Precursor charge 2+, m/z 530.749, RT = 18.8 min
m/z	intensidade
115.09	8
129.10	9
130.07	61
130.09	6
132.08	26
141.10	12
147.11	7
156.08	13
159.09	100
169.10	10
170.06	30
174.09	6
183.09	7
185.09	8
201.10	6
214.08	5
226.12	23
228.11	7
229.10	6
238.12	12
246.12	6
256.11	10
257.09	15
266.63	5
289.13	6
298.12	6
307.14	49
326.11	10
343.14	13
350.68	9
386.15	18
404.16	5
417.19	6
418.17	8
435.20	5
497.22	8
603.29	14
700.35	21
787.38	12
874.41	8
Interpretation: WSSPAPQC(+57.02)K
How sure: 0.99
Calculated mass: 1059.4808 Da
Peaks accounted for: 129.10 (y_1-H2O); 130.09 (y_1-NH3); 141.10 (internal PA-CO); 147.11 (y_1); 159.09 (imm. W); 169.10 (internal PA); 185.09 (internal SP); 226.12 (internal PQ); 246.12 (a_2); 256.11 (b_2-H2O); 266.63 (y_4(2+)); 289.13 (y_2-H2O); 307.14 (y_2); 343.14 (b_3-H2O); 350.68 (y_6(2+)); 386.15 (internal PQC(+57.02)); 417.19 (y_3-H2O); 418.17 (y_3-NH3); 435.20 (y_3); 603.29 (y_5); 700.35 (y_6); 787.38 (y_7); 874.41 (y_8)

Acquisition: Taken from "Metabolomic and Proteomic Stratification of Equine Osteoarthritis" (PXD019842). Sampled organism(s): Equus caballus. The sample: material: synovial fluid; extract: ProteoMiner depleted. Digest: trypsin. The experiment used Q Exactive as its mass spectrometer.